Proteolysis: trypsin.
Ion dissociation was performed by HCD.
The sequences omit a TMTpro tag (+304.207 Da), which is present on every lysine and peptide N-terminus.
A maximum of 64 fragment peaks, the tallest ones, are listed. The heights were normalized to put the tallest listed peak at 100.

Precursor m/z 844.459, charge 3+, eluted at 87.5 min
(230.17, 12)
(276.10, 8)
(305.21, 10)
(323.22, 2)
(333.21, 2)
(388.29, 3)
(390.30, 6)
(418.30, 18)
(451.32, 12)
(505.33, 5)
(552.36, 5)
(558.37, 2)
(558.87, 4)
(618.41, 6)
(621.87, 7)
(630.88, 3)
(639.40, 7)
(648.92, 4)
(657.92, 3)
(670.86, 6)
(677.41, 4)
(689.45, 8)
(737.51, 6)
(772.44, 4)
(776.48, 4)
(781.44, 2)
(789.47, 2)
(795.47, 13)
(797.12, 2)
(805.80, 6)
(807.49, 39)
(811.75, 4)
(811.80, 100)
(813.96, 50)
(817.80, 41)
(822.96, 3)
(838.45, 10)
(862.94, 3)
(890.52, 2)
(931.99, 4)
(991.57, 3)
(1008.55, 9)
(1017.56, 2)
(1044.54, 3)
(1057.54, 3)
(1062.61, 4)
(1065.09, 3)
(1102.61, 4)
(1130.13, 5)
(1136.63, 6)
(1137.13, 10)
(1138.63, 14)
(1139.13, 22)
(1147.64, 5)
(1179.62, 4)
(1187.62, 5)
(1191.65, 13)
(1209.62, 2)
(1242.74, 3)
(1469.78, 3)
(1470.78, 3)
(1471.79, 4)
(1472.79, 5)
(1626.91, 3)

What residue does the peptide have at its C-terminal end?
Lysine (K).

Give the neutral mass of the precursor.
Mass (neutral) 2530.355 Da, computed as (m/z − 1.00728) × 3.

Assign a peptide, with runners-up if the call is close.
ISLASSQAEPVRT[+79.9663]PASTK, 0.99

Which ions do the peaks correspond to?
451.32 y1 +K; 552.36 y2 +T; 639.40 y3 +S; 807.49 y5 +PA; 670.86 y9 2+; 1057.54 y17 2+; 418.30 b1 +I; 505.33 b2 +S; 618.41 b3 +L; 689.45 b4 +A; 776.48 b5 +S; 991.57 b7 +SQ; 1062.61 b8 +A; 1191.65 b9 +E; 772.44 b12 2+ +PVR; 862.94 b13 2+ +T[+79.9663]; 789.47 y5-H2O; 890.52 y6-H3PO4; 1242.74 y9-H3PO4; 621.87 y9-H3PO4 2+; 1008.55 y17-H3PO4 2+; 1626.91 b13-H3PO4; 813.96 b13-H3PO4 2+; 390.30 a1; 811.80 parent-H3PO4 3+; 838.45 parent-H2O 3+; 305.21 cleaved tag

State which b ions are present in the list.
b1, b2, b3, b4, b5, b7, b8, b9, b12 and b13.

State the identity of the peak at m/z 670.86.
That's y9 2+ at m/z 670.86, in other words the last 9 residues (PVRTPASTK), charge 2+.

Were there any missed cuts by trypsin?
Yes, 1; the enzyme did not cut after R12.